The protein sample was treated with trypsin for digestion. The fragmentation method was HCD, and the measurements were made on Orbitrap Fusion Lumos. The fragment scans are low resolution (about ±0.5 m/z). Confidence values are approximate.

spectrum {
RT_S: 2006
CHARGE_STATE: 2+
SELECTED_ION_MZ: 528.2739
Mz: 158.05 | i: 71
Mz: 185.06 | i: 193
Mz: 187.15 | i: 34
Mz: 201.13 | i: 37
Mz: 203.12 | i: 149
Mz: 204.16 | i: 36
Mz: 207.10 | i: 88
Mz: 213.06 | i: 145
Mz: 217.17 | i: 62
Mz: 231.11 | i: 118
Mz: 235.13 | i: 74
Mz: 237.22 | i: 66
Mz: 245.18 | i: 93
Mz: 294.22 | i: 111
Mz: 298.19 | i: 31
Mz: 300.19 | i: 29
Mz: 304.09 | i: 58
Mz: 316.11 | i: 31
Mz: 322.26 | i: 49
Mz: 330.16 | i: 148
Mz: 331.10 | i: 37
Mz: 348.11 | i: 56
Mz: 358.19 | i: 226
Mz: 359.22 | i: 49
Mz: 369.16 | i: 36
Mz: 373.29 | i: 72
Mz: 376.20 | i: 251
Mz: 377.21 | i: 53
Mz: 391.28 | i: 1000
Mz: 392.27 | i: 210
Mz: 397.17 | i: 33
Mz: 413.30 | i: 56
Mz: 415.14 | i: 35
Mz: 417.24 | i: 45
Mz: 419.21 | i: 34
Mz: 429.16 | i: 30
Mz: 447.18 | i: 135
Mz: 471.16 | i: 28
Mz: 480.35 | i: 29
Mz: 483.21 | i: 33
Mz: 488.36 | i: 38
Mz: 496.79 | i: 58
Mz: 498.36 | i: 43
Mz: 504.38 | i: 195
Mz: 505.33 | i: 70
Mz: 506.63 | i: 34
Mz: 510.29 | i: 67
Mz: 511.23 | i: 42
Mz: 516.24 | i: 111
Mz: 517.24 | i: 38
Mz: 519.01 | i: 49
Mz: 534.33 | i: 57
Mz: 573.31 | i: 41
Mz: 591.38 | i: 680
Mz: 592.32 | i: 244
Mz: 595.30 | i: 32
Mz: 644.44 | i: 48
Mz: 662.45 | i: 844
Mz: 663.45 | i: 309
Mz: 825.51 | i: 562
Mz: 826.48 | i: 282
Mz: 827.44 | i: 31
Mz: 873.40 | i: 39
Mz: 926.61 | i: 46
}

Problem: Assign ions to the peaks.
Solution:
294.22	y2
391.28	y3
504.38	y4
591.38	y5
662.45	y6
825.51	y7
413.30	y7 2+
926.61	y8
231.11	b2
373.29	y3-H2O
573.31	y5-H2O
644.44	y6-H2O
213.06	b2-H2O
376.20	b3-H2O
447.18	b4-H2O
534.33	b5-H2O
203.12	a2
392.27	y3 isotope
505.33	y4 isotope
592.32	y5 isotope
663.45	y6 isotope
826.48	y7 isotope

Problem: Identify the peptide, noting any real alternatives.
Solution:
  ETYASLPFK | very strong, 99%